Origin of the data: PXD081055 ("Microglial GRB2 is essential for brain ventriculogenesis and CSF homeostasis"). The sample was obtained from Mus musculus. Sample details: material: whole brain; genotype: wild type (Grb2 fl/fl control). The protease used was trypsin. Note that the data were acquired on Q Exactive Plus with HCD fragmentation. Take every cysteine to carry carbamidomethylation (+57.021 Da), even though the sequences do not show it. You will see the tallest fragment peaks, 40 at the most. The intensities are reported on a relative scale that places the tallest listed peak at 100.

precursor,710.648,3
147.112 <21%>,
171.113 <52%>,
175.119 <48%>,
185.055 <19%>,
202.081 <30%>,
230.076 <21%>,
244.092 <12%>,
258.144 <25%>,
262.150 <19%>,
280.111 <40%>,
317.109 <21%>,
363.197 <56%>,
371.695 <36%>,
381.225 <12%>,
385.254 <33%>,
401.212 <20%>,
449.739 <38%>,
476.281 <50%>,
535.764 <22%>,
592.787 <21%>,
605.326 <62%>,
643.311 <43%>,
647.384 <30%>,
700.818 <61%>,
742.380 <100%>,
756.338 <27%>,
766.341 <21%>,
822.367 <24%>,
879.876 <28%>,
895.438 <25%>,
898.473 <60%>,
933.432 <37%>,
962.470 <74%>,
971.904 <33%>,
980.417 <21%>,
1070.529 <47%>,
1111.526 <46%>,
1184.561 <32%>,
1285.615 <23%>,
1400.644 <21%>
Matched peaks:
y1 175.119
y2 262.150
y3 363.197
y4 476.281
y5 605.326
y6 742.380
y6++ 371.695
y8 898.473
y8++ 449.739
y10 1070.529
y10++ 535.764
y11 1184.561
y11++ 592.787
y12 1285.615
y12++ 643.311
y13 1400.644
y13++ 700.818
y15++ 822.367
y16++ 879.876
y18++ 980.417
b2 171.113
b3 258.144
y14-H2O++ 756.338
y18-NH3++ 971.904
int SN 202.081
int ND 230.076
int NE 244.092
int SND 317.109
Interpretation: AVSNDNEDTNGDGVHEITSR
Probability: 99%
Modifications: none; Molecular formula: C83H132N28O38; Monoisotopic mass: 2128.9257 Da; Share of listed intensity explained: 73%; Bond coverage: 15 of 19; Protein match: Jouberin (Ahi1, Q8K3E5); Residues: 160-179; Protein's organism: Mus musculus